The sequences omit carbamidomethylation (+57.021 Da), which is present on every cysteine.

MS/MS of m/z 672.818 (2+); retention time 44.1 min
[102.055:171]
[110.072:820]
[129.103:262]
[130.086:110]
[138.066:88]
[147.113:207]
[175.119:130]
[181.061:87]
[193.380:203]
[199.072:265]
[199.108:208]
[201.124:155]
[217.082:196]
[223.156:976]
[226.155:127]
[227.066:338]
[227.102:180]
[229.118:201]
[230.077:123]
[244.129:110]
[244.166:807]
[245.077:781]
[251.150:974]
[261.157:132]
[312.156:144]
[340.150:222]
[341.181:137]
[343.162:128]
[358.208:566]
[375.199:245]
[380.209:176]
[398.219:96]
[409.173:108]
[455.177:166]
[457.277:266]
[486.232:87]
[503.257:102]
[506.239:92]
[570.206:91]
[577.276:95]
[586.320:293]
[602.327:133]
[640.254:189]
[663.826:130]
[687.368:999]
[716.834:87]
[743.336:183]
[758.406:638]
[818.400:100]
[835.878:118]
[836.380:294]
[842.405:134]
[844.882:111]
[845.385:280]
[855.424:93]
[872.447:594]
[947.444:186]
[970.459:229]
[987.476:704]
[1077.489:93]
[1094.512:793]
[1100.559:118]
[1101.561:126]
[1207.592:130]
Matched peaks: 147.113 -> y1 +K, 244.166 -> y2 +P, 358.208 -> y3 +N, 457.277 -> y4 +V, 586.320 -> y5 +E, 687.368 -> y6 +T, 758.406 -> y7 +A, 872.447 -> y8 +N, 987.476 -> y9 +D, 1100.559 -> y10 +L, 245.077 -> b2 +ED, 129.103 -> y1-H2O, 130.086 -> y1-NH3, 226.155 -> y2-H2O, 341.181 -> y3-NH3, 855.424 -> y8-NH3, 227.066 -> b2-H2O, 340.150 -> b3-H2O, 455.177 -> b4-H2O, 570.206 -> b5-NH3, 640.254 -> b6-H2O, 102.055 -> a1, 217.082 -> a2, 201.124 -> internal DL-CO, 229.118 -> internal DL, 230.077 -> internal DN, 343.162 -> internal LDN, 1101.561 -> y10 13C
Proposed peptide: EDLDNATEVNPK (confidence 0.99)
Formula: C55H89N15O24
Share of listed intensity explained: 51%
Bonds covered: 10 of 11
From protein: Sciellin (SCEL, O95171)
Residues: 348-359
Species: Homo sapiens
Neutral mass: 1343.621 Da
Probable second peptide in the scan: HLFETDVQNNK (2+), giving 251.150 -> b2, 261.157 -> y2, 375.199 -> y3, 398.219 -> b3, 503.257 -> y4, 602.327 -> y5, 743.336 -> b6, 818.400 -> y7, 842.405 -> b7, 947.444 -> y8, 970.459 -> b8, 1094.512 -> y9, 1207.592 -> y10

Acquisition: Material from Homo sapiens was analysed. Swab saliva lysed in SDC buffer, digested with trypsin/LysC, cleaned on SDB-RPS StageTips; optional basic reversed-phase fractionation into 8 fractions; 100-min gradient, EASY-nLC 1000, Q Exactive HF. Experimental condition: material: saliva; clinical group: healthy; fraction: 3. Fragmentation type: HCD.